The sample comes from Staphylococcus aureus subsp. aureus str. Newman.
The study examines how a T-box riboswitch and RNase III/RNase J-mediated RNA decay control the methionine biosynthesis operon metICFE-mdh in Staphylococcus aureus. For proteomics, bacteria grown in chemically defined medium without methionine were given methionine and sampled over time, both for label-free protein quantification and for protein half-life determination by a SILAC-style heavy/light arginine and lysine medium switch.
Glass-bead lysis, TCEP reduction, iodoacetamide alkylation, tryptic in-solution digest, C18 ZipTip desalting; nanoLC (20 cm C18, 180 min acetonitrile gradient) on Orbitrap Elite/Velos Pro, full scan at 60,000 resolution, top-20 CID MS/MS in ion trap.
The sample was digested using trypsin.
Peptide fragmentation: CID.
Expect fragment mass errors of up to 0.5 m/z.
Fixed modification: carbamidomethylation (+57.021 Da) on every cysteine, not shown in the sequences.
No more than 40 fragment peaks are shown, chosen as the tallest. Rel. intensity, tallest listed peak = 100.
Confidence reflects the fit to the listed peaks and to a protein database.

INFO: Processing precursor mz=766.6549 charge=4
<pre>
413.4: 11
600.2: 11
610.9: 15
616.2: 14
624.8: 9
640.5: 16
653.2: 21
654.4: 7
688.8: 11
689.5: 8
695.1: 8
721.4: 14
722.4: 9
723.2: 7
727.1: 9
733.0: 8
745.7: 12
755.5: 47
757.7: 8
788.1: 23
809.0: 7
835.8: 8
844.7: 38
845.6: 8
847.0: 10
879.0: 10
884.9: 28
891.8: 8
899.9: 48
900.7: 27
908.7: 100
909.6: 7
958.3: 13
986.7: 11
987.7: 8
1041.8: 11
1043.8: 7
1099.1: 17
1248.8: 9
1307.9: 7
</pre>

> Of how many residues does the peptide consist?
A total of 27 residues.

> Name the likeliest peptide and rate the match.
VDK[Label:13C(6)15N(2)]GLAEEQNGVQLMK[Label:13C(6)15N(2)]PIDNLDNLLDR[Label:13C(6)15N(4)]
Conf.: 99%

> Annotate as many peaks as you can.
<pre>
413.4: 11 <y3>
600.2: 11 <?>
610.9: 15 <?>
616.2: 14 <?>
624.8: 9 <b12²⁺>
640.5: 16 <y5>
653.2: 21 <?>
654.4: 7 <?>
688.8: 11 <?>
689.5: 8 <?>
695.1: 8 <b19³⁺>
721.4: 14 <b7>
722.4: 9 <?>
723.2: 7 <?>
727.1: 9 <?>
733.0: 8 <?>
745.7: 12 <b14²⁺>
755.5: 47 <y6>
757.7: 8 <?>
788.1: 23 <y13²⁺>
809.0: 7 <b22³⁺>
835.8: 8 <?>
844.7: 38 <y14²⁺>
845.6: 8 <?>
847.0: 10 <b23³⁺>
879.0: 10 <b16²⁺>
884.9: 28 <b24³⁺>
891.8: 8 <?>
899.9: 48 <?>
900.7: 27 <?>
908.7: 100 <y15²⁺>
909.6: 7 <?>
958.3: 13 <y16²⁺>
986.7: 11 <y17²⁺>
987.7: 8 <?>
1041.8: 11 <b19²⁺>
1043.8: 7 <y18²⁺>
1099.1: 17 <?>
1248.8: 9 <b12>
1307.9: 7 <y11>
</pre>

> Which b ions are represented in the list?
b7, b12, b14, b16, b19, b22, b23 and b24.

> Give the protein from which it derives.
Fructose-bisphosphate aldolase class 1 (fda, A6QK93), residues 102 to 128.

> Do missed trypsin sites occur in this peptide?
It has none.

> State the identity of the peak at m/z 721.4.
m/z 721.4 is identified as b7, representing the first 7 residues (VDKGLAE), charge 1+.